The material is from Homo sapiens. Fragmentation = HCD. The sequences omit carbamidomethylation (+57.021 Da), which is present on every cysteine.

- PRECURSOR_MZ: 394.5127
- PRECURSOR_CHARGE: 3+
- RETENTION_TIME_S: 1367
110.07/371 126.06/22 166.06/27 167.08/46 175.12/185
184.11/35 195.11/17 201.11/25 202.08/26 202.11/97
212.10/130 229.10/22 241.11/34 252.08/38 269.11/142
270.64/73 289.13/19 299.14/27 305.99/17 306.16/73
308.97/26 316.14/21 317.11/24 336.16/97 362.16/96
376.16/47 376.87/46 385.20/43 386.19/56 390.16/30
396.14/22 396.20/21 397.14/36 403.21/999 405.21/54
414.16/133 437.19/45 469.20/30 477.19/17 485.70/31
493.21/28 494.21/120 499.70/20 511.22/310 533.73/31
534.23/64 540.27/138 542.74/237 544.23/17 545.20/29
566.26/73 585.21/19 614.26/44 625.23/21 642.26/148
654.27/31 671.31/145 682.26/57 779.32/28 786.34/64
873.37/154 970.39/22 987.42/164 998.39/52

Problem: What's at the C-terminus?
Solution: R = arginine.

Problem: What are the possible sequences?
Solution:
#1 PPNSDMHPMR (99%)

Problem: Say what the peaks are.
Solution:
| m/z | ion |
|---|---|
| 110.07 | imm. H |
| 175.12 | y1 |
| 184.11 | PN-CO internal |
| 195.11 | b2 |
| 201.11 | PM-CO internal |
| 202.08 | NS internal |
| 202.11 | y3^2 |
| 212.10 | PN internal |
| 229.10 | PM internal |
| 241.11 | MH-CO internal |
| 269.11 | MH internal |
| 270.64 | y4^2 |
| 289.13 | y2-NH3 |
| 299.14 | PNS internal |
| 306.16 | y2 |
| 317.11 | NSD internal |
| 336.16 | y5^2 |
| 362.16 | y9^3 |
| 385.20 | y3-H2O |
| 386.19 | y3-NH3 |
| 390.16 | b7^2 |
| 403.21 | y3 |
| 414.16 | PNSD internal |
| 437.19 | y7^2 |
| 485.70 | y8-NH3^2 |
| 493.21 | b5-H2O |
| 494.21 | y8^2 |
| 511.22 | b5 |
| 533.73 | y9-H2O^2 |
| 534.23 | y9-NH3^2 |
| 540.27 | y4 |
| 542.74 | y9^2 |
| 545.20 | PNSDM internal |
| 614.26 | a6 |
| 625.23 | b6-NH3 |
| 642.26 | b6 |
| 671.31 | y5 |
| 682.26 | PNSDMH internal |
| 779.32 | b7 |
| 786.34 | y6 |
| 873.37 | y7 |
| 970.39 | y8-NH3 |
| 987.42 | y8 |